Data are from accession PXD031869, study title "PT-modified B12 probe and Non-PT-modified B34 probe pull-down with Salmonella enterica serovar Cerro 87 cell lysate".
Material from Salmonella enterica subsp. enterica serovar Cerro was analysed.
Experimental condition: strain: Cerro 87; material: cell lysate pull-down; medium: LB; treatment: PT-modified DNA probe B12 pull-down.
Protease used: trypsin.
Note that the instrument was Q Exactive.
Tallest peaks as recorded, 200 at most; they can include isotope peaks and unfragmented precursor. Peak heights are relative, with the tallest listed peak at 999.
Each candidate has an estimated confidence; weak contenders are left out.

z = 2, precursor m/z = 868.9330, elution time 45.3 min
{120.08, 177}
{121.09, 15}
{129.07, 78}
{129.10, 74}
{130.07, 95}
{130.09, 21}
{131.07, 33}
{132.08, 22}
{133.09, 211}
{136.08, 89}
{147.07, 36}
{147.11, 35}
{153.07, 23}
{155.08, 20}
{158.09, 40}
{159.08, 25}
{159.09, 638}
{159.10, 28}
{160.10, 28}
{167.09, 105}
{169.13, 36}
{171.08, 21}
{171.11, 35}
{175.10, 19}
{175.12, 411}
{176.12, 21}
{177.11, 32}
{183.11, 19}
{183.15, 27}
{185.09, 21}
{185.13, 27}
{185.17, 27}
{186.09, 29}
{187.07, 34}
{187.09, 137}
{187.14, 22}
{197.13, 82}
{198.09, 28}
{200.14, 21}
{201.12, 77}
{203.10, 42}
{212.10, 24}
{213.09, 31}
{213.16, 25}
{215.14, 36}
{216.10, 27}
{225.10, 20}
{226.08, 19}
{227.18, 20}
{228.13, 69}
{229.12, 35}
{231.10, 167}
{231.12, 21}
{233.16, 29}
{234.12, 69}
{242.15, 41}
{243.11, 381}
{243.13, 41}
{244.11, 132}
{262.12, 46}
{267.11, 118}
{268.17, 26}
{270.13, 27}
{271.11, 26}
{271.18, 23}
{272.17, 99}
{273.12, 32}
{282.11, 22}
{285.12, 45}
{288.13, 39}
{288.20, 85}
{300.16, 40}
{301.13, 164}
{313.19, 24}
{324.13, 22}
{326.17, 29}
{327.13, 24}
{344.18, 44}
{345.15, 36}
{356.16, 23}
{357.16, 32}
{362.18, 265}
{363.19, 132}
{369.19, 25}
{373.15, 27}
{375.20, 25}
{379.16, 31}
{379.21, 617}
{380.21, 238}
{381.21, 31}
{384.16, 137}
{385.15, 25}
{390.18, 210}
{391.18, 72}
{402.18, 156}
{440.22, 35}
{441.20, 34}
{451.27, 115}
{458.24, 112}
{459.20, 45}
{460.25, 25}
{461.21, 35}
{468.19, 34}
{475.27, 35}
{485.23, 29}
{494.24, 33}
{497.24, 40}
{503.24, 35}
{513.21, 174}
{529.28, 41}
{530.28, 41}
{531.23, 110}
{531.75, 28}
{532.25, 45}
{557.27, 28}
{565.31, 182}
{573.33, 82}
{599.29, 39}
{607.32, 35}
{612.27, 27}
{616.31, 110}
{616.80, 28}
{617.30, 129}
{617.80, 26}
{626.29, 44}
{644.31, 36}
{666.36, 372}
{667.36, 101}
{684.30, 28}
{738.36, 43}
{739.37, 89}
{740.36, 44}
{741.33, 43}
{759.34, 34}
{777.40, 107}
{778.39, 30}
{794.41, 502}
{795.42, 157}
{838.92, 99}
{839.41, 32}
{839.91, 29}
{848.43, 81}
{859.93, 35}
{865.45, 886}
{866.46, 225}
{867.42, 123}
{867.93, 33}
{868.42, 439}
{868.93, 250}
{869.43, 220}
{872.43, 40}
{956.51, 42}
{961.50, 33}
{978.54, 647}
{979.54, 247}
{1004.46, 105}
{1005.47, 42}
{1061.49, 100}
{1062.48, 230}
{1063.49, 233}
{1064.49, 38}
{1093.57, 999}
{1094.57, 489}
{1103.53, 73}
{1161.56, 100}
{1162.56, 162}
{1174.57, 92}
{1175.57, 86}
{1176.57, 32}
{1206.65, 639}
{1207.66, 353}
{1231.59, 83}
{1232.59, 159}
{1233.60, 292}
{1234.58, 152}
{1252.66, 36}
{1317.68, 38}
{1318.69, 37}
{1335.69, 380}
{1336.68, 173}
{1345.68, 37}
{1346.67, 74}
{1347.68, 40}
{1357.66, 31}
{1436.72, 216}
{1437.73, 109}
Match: GGWTELDLAQTNYLR
Est. probability: 0.99
Other candidates: none in contention
PTMs: none
Matched intensity: 51%
Bonds covered: 12 of 14
Neutral mass: 1735.851 Da
Annotation: imm. Y 136.08, y1-NH3 158.09, imm. W 159.09, imm. W M+1 160.10, y1 175.12, y1 M+1 176.12, int LA 185.13, int TN-H2O 198.09, int LD-CO 201.12, int TE-CO 203.10, int TE-H2O 213.09, int EL-CO 215.14, int TN 216.10, int LD 229.12, int TE 231.10, int EL 243.13, int WT-H2O 270.13, y2-NH3 271.18, int WT 288.13, y2 288.20, int DLA 300.16, b3 301.13, int LAQ 313.19, int GWT 345.15, int TNY 379.16, b4-H2O 384.16, b4 402.18, y3 451.27, b5-H2O 513.21, y4 565.31, a6 616.31, b6-H2O 626.29, b6 644.31, y5 666.36, y5 M+1 667.36, b7-H2O 741.33, y6-NH3 777.40, y6-NH3 M+1 778.39, y6 794.41, y6 M+1 795.42, y7-NH3 848.43, prec-H2O 2+ 859.93, y7 865.45, y7 M+1 866.46, prec 2+ 868.93, prec 2+ M+1 869.43, y8-NH3 961.50, y8 978.54, y8 M+1 979.54, y9 1093.57, y9 M+1 1094.57, y10 1206.65, y10 M+1 1207.66, y11-H2O 1317.68, y11-H2O M+1 1318.69, y11 1335.69